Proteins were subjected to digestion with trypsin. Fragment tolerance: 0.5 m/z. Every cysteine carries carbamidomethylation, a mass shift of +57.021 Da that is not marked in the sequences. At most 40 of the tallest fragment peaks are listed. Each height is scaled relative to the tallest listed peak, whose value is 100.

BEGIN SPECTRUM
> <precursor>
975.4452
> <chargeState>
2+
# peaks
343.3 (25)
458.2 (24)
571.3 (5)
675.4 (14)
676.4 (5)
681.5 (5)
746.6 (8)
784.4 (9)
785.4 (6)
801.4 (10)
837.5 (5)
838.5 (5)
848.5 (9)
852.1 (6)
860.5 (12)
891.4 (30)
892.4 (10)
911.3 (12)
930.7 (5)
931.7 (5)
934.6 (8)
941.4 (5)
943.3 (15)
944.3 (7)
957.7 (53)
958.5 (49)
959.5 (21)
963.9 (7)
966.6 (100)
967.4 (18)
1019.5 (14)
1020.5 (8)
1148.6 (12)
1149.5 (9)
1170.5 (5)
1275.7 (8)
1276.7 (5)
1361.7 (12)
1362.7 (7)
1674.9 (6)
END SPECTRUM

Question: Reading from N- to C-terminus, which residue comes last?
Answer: Lysine, K.

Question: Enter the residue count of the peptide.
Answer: The peptide has 17 residues.

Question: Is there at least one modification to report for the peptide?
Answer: The answer is no.

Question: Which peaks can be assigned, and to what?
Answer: 675.4 = y6; 891.4 = y8; 1019.5 = y9; 1148.6 = y10; 1361.7 = y12; 681.5 = y12++; 860.5 = y15++; 911.3 = y16++; 1275.7 = b11; 1674.9 = b15; 571.3 = b5-H2O; 784.4 = b7-H2O; 966.6 = precursor-H2O++; 676.4 = y6 13C; 892.4 = y8 13C; 1020.5 = y9 13C; 1149.5 = y10 13C; 1276.7 = b11 13C; 1362.7 = y12 13C

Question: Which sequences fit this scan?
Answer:
#1 ETTQENVEKSEGNVEEK (confidence 99%)

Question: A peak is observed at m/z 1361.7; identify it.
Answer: Ion y12 is the peak at m/z 1361.7: the last 12 residues (NVEKSEGNVEEK), charge 1+.

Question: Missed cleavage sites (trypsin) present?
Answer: Yes, 1: after K9.

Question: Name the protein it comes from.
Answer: Uncharacterized protein (CGI_10001806, K1Q6L0), residues 145 to 161.